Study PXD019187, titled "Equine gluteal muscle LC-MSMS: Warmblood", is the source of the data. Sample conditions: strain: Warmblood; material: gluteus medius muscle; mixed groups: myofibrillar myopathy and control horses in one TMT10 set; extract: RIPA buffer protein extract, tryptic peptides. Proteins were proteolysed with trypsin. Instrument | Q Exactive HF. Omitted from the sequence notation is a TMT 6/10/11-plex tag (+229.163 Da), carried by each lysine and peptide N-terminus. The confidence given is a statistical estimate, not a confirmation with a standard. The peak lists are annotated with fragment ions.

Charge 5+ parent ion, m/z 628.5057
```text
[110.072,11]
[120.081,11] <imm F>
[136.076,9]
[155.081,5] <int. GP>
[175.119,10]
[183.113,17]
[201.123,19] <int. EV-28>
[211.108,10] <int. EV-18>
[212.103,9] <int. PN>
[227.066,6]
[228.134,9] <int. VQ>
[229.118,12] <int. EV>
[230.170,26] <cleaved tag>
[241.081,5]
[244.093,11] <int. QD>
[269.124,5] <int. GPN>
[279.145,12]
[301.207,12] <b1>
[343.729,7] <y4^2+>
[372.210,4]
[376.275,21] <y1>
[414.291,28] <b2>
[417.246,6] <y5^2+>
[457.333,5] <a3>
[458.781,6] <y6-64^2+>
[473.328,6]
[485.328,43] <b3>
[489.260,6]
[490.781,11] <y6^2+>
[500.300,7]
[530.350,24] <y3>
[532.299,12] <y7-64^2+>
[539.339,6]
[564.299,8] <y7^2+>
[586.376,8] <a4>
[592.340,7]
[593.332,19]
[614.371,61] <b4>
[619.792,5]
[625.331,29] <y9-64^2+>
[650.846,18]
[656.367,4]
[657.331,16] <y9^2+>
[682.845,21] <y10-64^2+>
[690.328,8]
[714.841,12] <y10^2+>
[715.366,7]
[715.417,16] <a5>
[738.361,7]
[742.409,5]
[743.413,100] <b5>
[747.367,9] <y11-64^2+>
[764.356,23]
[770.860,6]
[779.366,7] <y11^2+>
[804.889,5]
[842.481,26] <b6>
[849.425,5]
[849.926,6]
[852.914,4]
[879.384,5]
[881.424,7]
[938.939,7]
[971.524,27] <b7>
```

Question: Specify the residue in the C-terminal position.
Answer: Lysine [K].

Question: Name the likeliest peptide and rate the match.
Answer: ALAEEVEVQDGPNEDGEM(ox)FM(ox)RPGK, probability 99%

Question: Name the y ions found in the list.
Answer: y1, y3, y4, y5, y6, y7, y9, y10 and y11.

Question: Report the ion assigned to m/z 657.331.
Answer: m/z 657.331, ion y9^2+, the last 9 residues (GEMFMRPGK), charge 2+.

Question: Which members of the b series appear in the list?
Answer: b1, b2, b3, b4, b5, b6 and b7.